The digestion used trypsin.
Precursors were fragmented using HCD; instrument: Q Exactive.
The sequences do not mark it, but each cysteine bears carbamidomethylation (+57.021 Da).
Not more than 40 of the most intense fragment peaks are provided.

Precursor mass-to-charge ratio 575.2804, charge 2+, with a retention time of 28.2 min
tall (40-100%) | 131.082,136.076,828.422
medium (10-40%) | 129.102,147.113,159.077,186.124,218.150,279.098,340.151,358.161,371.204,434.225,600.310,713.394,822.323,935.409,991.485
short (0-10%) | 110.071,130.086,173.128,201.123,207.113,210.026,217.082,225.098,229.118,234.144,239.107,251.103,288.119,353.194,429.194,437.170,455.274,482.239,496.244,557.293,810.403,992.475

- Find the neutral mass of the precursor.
  Take the m/z, subtract 1.00728, multiply what remains by 2, and you get 1148.546 Da.

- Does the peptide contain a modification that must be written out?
  The answer is no.

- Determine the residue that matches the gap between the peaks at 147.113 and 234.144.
  Gap: 87.031 | Match: serine (S) | Residue mass: 87.032

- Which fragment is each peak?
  {"147.11": "y1 +K", "234.14": "y2 +S", "371.20": "y3 +H", "600.31": "y5 +TQ", "713.39": "y6 +L", "828.42": "y7 +D", "991.49": "y8 +Y", "496.24": "y8++", "159.08": "b2 +SA", "437.17": "b4 +YD", "129.10": "y1-H2O", "130.09": "y1-NH3", "353.19": "y3-H2O", "482.24": "y4-NH3", "131.08": "a2", "201.12": "internal-DL-CO", "225.10": "internal-HS", "229.12": "internal-DL", "251.10": "internal-YD-CO", "279.10": "internal-YD", "110.07": "immonium H", "136.08": "immonium Y"}

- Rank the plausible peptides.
    SAYDLTQHSK	0.99

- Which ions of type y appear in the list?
  y1, y2, y3, y5, y6, y7 and y8.